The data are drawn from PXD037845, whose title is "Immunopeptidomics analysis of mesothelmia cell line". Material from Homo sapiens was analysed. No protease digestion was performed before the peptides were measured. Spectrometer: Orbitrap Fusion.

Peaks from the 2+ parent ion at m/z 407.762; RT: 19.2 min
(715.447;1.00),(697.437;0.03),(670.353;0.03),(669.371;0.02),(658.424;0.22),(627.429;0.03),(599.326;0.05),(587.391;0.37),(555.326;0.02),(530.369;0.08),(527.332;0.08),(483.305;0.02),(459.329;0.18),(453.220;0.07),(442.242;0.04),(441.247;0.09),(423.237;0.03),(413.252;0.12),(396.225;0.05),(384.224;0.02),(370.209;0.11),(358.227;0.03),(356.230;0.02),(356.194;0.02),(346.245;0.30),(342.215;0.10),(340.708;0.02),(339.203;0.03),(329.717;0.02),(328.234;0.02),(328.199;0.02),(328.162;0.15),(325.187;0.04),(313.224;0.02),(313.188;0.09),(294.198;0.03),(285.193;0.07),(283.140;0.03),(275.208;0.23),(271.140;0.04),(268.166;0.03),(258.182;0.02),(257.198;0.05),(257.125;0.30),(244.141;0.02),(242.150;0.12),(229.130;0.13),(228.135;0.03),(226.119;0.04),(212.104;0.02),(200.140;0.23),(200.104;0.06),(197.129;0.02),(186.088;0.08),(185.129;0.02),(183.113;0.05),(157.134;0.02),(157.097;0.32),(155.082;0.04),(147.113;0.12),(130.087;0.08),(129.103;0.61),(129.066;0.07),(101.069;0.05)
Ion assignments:
- y1, 147.11
- y2, 275.21
- y3, 346.25
- y4, 459.33
- y5, 530.37
- y6, 587.39
- y6++, 294.20
- y7, 658.42
- y7++, 329.72
- y8, 715.45
- y8++, 358.23
- b2, 157.10
- b3, 228.14
- b5, 356.19
- y1-NH3, 130.09
- y2-H2O, 257.20
- y2-NH3, 258.18
- y3-H2O, 328.23
- a2, 129.10
- a3, 200.14
- a5, 328.20
- int. GA, 129.07
- int. AI-CO, 157.13
- int. AI, 185.13
- int. GAG, 186.09
- int. AGA, 200.10
- int. GAI, 242.15
- int. GAGA, 257.13
- int. AGAI, 313.19
- int. IAK, 313.22
Sequences that fit: {"VGAGAIAKK": "99%"}
Mods: none | Calculated mass: 813.5072 Da | Protein: Vacuolar-sorting protein SNF8 (SNF8, Q96H20) | Residues: 6-14 | Taxon: Homo sapiens